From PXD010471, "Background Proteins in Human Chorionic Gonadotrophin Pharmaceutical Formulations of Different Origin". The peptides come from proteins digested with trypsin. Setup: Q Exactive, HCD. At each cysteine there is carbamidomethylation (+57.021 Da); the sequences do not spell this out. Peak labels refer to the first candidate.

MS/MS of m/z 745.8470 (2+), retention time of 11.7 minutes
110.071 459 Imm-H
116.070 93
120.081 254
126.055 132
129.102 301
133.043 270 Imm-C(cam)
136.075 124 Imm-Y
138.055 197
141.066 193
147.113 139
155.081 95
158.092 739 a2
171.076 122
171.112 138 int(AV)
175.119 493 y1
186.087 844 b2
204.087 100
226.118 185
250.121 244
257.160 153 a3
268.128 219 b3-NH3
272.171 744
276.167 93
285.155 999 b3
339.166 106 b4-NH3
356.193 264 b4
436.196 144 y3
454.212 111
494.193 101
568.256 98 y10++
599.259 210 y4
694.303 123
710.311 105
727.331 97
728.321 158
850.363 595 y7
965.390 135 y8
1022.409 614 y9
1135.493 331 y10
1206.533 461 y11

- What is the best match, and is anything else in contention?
  NAVALGDGGHYTCR (prob. 0.99)

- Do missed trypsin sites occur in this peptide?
  No missed sites.

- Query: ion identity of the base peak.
  Peak at m/z 285.155, assigned b3: the first 3 residues (NAV), charge 1+.